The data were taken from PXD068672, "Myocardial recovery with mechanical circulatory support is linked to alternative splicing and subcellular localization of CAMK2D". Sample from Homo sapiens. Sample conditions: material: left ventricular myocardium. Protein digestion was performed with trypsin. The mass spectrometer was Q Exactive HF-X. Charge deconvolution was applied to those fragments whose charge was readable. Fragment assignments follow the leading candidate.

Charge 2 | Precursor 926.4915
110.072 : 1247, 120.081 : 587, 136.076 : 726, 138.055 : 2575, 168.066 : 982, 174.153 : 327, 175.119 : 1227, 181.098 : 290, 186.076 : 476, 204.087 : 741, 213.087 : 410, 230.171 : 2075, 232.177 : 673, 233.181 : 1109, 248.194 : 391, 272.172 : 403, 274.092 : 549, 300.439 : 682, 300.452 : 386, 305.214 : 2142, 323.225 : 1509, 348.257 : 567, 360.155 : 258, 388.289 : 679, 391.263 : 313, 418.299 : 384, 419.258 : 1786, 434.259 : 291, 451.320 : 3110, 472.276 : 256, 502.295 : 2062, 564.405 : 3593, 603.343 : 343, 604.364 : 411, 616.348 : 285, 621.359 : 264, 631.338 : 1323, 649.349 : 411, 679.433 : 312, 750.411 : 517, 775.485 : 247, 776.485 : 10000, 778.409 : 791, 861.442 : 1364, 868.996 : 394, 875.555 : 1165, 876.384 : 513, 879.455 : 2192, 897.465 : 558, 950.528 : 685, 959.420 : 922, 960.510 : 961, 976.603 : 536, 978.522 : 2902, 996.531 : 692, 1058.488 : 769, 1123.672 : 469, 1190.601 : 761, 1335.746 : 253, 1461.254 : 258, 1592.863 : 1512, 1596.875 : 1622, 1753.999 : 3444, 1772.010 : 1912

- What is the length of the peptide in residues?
  10 amino acid residues.

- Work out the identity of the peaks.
    451.320 y1
  564.405 y2
  679.433 y3
  776.485 y4
  875.555 y5
  976.603 y6
  1123.672 y7
  419.258 b1
  876.384 b4
  1335.746 y9-H3PO4
  502.295 b2-H3PO4
  631.338 b3-H3PO4
  778.409 b4-H3PO4
  879.455 b5-H3PO4
  959.420 b5-H2O
  978.522 b6-H3PO4
  1058.488 b6-H2O
  1190.601 b8-H3PO4
  391.263 a1
  213.087 int PD
  120.081 imm(F)
  305.214 whole tag

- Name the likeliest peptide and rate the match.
  [TMTpro]-NT[Phospho]EFTVPDLK[TMTpro]
Match probability: 0.99

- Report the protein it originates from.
  Titin (TTN, Q8WZ42), residues 30326 to 30335.